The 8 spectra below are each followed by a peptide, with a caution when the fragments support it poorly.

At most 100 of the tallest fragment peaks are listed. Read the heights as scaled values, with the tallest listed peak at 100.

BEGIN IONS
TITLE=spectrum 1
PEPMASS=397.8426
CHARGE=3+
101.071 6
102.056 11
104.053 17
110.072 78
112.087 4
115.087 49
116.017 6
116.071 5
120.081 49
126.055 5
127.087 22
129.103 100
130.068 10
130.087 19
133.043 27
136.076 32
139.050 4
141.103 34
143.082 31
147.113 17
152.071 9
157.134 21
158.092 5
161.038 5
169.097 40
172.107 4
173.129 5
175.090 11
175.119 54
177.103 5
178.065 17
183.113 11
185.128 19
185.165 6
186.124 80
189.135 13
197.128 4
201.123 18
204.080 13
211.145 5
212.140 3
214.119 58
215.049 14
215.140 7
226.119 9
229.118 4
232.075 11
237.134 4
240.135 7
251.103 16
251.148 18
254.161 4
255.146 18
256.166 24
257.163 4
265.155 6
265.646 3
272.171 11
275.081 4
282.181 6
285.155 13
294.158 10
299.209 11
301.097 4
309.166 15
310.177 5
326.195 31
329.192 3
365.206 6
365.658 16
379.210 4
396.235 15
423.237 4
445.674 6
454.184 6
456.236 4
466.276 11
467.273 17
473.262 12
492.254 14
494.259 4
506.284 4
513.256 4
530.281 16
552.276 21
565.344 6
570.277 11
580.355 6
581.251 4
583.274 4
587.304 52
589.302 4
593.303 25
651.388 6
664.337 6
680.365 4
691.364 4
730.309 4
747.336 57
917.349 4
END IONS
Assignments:
H immonium	110.072
F immonium	120.081
C(cam) immonium	133.043
y_1-NH3	172.107
a_2	186.124
y_1	189.135
b_2	214.119
y_3²⁺	237.134
a_3	257.163
y_4²⁺	265.646
internal C(+57.02)GG	275.081
b_3	285.155
y_5²⁺	294.158
y_2-NH3	309.166
y_2	326.195
y_6-NH3²⁺	365.658
y_7-NH3²⁺	445.674
y_7²⁺	454.184
y_3-NH3	456.236
y_3	473.262
y_4-NH3	513.256
y_4	530.281
y_5-NH3	570.277
y_5	587.304
y_6-NH3	730.309
y_6	747.336
Candidate peptides:
1. NVAC(+57.02)C(+57.02)GGFHR(+14.02) | 85%

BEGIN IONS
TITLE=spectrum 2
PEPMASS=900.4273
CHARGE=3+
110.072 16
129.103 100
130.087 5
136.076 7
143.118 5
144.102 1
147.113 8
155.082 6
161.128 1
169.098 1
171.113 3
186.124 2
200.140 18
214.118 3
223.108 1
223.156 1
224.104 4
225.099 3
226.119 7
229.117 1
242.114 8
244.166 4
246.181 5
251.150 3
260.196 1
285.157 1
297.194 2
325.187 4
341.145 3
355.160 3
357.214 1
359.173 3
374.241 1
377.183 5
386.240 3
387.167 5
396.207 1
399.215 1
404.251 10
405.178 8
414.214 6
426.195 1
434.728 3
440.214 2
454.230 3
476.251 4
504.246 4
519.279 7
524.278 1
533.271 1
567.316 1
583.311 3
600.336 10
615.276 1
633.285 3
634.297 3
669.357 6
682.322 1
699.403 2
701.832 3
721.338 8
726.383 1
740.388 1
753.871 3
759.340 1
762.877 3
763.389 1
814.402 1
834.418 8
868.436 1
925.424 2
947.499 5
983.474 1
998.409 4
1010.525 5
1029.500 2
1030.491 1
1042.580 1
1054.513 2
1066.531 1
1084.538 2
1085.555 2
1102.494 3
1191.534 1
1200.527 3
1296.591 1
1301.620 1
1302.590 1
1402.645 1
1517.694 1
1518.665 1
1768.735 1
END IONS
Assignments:
H immonium	110.072
y_1-H2O	129.103
y_1-NH3	130.087
Y immonium	136.076
a_2	143.118
y_1	147.113
b_2	171.113
internal PGS-H2O	224.104
internal PGS	242.114
y_2	246.181
internal AKP	297.194
y_4-H2O	386.240
y_4	404.251
internal PGSY	405.178
internal PGSYV	504.246
y_5	519.279
internal PGSYVE	633.285
y_6	634.297
y_13²⁺	701.832
y_7	721.338
y_14²⁺	759.340
y_8	834.418
y_9	947.499
y_22-H2O²⁺	1191.534
y_22²⁺	1200.527
b_12	1296.591
y_12	1301.620
y_13	1402.645
y_14	1517.694
Candidate peptides:
1. VAKPGSYVESYDTGC(+57.02)HLLSDDGTVK isolated at M+1 | 99%

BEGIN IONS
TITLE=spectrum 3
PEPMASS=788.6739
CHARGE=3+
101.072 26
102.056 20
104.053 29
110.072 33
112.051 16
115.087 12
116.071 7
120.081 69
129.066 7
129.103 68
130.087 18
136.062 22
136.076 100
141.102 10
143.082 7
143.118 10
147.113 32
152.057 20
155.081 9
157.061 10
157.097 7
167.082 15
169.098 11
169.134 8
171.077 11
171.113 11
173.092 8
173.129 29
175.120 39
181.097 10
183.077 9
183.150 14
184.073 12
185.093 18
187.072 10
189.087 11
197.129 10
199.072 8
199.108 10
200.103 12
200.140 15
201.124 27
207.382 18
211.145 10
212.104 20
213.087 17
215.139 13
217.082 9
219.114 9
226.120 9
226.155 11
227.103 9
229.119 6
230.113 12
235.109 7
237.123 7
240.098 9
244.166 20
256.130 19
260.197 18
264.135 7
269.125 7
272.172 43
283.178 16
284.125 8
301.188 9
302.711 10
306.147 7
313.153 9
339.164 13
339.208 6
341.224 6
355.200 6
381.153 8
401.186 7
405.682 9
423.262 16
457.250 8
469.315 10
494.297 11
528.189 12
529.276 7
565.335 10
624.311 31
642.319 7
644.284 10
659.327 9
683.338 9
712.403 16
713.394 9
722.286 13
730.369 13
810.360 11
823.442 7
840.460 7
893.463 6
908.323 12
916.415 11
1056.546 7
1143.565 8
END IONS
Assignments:
Q immonium	101.072
E immonium	102.056
M immonium	104.053
F immonium	120.081
y_1-H2O	129.103
y_1-NH3	130.087
Y immonium	136.076
y_1	147.113
b_2	200.140
y_2	260.197
b_3-H3PO4	283.178
internal AAY	306.147
b_3	381.153
y_3	423.262
y_4	494.297
y_5	565.335
b_6-H3PO4	644.284
y_6	712.403
y_7-NH3	823.442
y_7	840.460
b_8-H2O	908.323
y_9	1056.546
y_10	1143.565
Candidate peptides:
1. KAT(+79.97)PPS(+79.97)PSYMSSEQFAAYLK isolated at M+1 | 75%
2. KATPPS(+79.97)PS(+79.97)YMSSEQFAAYLK isolated at M+1 | 10%
3. KAT(+79.97)PPSPS(+79.97)YMSSEQFAAYLK isolated at M+1 | 5%
The doubt is over which residue is modified.

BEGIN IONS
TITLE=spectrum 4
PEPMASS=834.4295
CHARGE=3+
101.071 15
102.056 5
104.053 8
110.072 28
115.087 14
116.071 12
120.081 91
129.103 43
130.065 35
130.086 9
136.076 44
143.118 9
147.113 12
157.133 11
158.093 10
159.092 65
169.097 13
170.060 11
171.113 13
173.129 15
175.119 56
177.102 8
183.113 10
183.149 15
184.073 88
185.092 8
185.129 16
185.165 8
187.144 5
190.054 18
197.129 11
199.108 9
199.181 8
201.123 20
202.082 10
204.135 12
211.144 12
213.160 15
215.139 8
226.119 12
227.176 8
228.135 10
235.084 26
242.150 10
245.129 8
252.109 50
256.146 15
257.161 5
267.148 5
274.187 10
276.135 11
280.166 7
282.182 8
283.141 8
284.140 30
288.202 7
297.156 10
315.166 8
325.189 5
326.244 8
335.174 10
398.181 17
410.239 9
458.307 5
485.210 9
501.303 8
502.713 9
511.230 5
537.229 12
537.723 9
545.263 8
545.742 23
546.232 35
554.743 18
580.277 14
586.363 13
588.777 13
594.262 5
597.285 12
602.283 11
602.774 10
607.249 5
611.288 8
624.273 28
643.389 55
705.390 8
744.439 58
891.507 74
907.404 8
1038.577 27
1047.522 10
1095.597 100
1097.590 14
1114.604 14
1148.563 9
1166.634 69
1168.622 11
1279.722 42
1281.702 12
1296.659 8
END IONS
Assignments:
E immonium	102.056
H immonium	110.072
F immonium	120.081
internal AV-CO	143.118
internal LA-CO	157.133
y_1-NH3	158.093
W immonium	159.092
internal AV	171.113
internal SI-CO	173.129
y_1	175.119
internal SI-H2O	183.113
internal NS-H2O	184.073
internal LA	185.129
internal IL-CO	199.181
internal SI	201.123
internal NS	202.082
internal IL	227.176
b_2-NH3	235.084
internal LAG	242.150
b_2	252.109
internal PW-CO	256.146
y_2-NH3	257.161
y_2	274.187
internal AGF	276.135
internal PW	284.140
internal NSI-H2O	297.156
internal NSI	315.166
internal PWN	398.181
y_4	458.307
b_8-NH3²⁺	502.713
b_8²⁺	511.230
b_9-H2O²⁺	545.742
b_9-NH3²⁺	546.232
b_9²⁺	554.743
y_6	586.363
b_10-H2O²⁺	602.283
b_10-NH3²⁺	602.774
b_5-NH3	607.249
b_10²⁺	611.288
b_5	624.273
y_7	643.389
y_8	744.439
y_9	891.507
b_7	907.404
y_10	1038.577
y_11	1095.597
y_12	1166.634
y_13	1279.722
Candidate peptides:
1. NHKEDPWNSILAGFFTGGALAVR isolated at M+1 | 99%

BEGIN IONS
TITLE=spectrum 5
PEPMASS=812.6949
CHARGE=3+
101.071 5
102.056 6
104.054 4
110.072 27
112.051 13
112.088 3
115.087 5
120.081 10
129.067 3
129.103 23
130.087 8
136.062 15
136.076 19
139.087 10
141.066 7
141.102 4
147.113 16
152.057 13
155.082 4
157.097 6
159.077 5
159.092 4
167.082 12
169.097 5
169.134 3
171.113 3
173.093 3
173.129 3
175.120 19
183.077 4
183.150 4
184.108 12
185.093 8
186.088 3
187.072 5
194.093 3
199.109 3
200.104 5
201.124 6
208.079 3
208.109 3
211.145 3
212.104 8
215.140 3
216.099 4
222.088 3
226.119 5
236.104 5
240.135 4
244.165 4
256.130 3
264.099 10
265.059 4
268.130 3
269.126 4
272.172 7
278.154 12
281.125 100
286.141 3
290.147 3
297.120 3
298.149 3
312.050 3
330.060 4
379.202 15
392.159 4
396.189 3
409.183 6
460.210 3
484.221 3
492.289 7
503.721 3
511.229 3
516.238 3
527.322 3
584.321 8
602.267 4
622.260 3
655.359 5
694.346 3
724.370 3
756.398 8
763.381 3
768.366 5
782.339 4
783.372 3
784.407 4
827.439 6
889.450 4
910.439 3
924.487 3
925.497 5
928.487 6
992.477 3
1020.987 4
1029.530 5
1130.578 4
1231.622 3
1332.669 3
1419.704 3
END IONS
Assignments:
Q immonium	101.071
M immonium	104.054
H immonium	110.072
y_1-H2O	129.103
y_1-NH3	130.087
Y immonium	136.076
internal GT-H2O	141.066
y_1	147.113
internal TA-H2O	155.082
internal GT	159.077
b_2-H3PO4	167.082
internal TA	173.093
internal PN-CO	184.108
internal QG	186.088
internal PN	212.104
internal LT	215.140
internal TN	216.099
b_2	265.059
y_2	278.154
b_3-H3PO4	281.125
y_3	379.202
b_4-H3PO4	409.183
b_9-H3PO4²⁺	460.210
y_4	492.289
b_10-H3PO4²⁺	503.721
y_6	756.398
b_8-H3PO4	782.339
y_7	827.439
y_8	928.487
y_19-NH3²⁺	1020.987
y_9	1029.530
y_10	1130.578
y_11	1231.622
y_12	1332.669
y_13	1419.704
Candidate peptides:
1. S(+79.97)PNQGTNTHSTTTTTATYLTMK | 95%

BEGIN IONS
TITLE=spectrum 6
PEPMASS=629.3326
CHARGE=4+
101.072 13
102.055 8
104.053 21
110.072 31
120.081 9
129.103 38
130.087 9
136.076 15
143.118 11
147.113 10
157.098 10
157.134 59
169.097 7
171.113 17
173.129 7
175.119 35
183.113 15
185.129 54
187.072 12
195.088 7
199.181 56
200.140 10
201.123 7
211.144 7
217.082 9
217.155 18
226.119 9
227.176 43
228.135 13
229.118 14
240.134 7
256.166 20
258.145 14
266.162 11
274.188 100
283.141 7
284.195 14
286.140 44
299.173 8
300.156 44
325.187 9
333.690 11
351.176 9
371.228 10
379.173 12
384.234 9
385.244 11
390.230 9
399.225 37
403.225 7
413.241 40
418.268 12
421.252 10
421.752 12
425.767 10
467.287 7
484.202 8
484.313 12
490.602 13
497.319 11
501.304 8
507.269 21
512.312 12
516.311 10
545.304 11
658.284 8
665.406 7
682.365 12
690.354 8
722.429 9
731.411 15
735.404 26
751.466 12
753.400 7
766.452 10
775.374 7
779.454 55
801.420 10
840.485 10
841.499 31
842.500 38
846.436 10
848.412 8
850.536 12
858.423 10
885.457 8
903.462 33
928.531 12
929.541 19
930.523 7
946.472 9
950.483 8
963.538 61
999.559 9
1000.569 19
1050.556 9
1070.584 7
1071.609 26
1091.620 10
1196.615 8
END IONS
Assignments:
E immonium	102.055
M immonium	104.053
H immonium	110.072
a_2	143.118
b_2	171.113
y_1	175.119
b_3-H2O	240.134
b_3	258.145
y_2	274.188
internal NLA	299.173
internal ALD	300.156
internal PSGH	379.173
internal LALD	413.241
b_5-NH3	484.202
y_14³⁺	490.602
internal PSGHK	507.269
y_5	545.304
y_6	682.365
y_14²⁺	735.404
y_7	753.400
y_9	963.538
y_10	1091.620
Candidate peptides:
1. LGSENLALDMPSGHKPLAHGVDVR isolated at M+1 | 95%

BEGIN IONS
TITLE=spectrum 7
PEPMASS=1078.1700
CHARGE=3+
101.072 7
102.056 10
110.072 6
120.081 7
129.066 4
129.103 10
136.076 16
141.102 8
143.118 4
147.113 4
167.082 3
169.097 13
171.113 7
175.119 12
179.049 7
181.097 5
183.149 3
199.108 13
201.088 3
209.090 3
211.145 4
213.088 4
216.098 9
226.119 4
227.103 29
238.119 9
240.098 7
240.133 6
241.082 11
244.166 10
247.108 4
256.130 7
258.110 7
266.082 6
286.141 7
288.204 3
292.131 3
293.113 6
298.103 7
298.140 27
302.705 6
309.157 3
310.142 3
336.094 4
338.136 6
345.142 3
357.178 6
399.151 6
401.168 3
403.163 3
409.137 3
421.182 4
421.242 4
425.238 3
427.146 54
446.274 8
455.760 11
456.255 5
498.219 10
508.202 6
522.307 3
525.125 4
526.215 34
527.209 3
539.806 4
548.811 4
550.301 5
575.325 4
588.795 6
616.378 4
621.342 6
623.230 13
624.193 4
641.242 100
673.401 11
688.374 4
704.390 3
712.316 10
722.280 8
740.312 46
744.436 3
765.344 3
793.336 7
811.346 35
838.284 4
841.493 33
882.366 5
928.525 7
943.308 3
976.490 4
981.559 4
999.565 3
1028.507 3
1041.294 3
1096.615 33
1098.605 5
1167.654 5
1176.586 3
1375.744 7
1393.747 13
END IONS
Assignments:
Q immonium	101.072
E immonium	102.056
H immonium	110.072
Y immonium	136.076
a_2	143.118
b_2	171.113
y_1	175.119
internal TGG	216.098
internal PAG	226.119
internal PAS-H2O	238.119
internal APA	240.133
internal PAS	256.130
y_2	288.204
internal PEA	298.140
internal SQE	345.142
y_4	446.274
y_10-H2O²⁺	455.760
y_10-NH3²⁺	456.255
a_5	522.307
y_12-H2O²⁺	539.806
y_12²⁺	548.811
b_5	550.301
y_13-H2O²⁺	575.325
y_6	616.378
b_6	621.342
y_7	673.401
y_15-H2O²⁺	688.374
y_8	744.436
y_9	841.493
y_10	928.525
b_11-H2O	976.490
y_11-H2O	981.559
y_11	999.565
y_12	1096.615
y_13	1167.654
y_15-H2O	1375.744
y_15	1393.747
Candidate peptides:
1. GLELHATGGSASQEQY(+79.97)EPEAPASPAGGISALR isolated at M+1 | 30%
2. GLELHAT(+79.97)GGSASQEQYEPEAPASPAGGISALR isolated at M+1 | 25%
3. GLELHATGGS(+79.97)ASQEQYEPEAPASPAGGISALR isolated at M+1 | 20%
4. GLELHATGGSAS(+79.97)QEQYEPEAPASPAGGISALR isolated at M+1 | 15%
The doubt is over which residue is modified.

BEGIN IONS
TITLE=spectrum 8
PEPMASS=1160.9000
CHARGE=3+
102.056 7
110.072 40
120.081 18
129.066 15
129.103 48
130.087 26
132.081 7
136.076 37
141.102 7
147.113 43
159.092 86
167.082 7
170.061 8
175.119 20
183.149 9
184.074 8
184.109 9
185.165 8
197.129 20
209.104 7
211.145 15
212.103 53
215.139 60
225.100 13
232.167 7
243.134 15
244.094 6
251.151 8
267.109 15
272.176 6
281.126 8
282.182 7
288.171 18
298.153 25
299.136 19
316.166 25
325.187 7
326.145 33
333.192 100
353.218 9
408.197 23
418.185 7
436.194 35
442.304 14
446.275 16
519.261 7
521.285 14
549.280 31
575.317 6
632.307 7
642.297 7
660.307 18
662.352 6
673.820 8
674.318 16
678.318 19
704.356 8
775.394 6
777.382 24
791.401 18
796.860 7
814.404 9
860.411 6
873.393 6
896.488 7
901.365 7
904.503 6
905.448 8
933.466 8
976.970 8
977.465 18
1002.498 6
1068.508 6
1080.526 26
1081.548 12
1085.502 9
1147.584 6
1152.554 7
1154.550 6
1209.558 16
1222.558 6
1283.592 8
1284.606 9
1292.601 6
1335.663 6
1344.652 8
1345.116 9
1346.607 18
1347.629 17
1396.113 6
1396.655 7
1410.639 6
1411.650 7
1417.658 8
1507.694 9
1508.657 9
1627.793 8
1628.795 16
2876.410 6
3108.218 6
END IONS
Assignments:
a_1	102.056
H immonium	110.072
F immonium	120.081
y_1-H2O	129.103
y_1-NH3	130.087
Y immonium	136.076
y_1	147.113
W immonium	159.092
internal IP-CO	183.149
internal PN-CO	184.109
internal AH	209.104
internal IP	211.145
internal PN	212.103
a_2	215.139
b_2	243.134
internal DQ	244.094
internal HI	251.151
internal HE	267.109
internal PNS-H2O	281.126
internal PLA	282.182
internal PNS	299.136
y_2-NH3	316.166
internal IPN	325.187
internal NPN	326.145
y_2	333.192
internal PNSH	436.194
y_3	446.275
internal PNSHI	549.280
y_4	575.317
b_6-H2O	660.307
y_11²⁺	673.820
y_11²⁺ M+1	674.318
b_6	678.318
y_5	704.356
y_6	775.394
b_7	791.401
y_14²⁺	814.404
b_15-NH3²⁺	860.411
b_8	904.503
y_8	933.466
y_17²⁺	976.970
y_17²⁺ M+1	977.465
b_9-NH3	1002.498
y_9	1080.526
b_10	1147.584
y_10	1209.558
b_23-H2O²⁺	1292.601
y_12	1417.658
b_13-H2O	1507.694
y_14	1627.793
y_14 M+1	1628.795
Candidate peptides:
1. EIPNSHILDQYTNPNNPLAHEFGTAEEIWK isolated at M+3 | 65%
2. EIPNSHILDQYTNPN(+0.98)NPLAHEFGTAEEIWK isolated at M+2 | 15%
3. EIPNSHILDQYTNPNN(+0.98)PLAHEFGTAEEIWK isolated at M+2 | 10%
The extra dalton could be deamidation or an isotope peak.

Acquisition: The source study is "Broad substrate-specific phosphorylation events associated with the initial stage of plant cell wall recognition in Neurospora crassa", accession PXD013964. Biological source: Neurospora crassa. The proteins had been digested by trypsin. These spectra were measured on Q Exactive.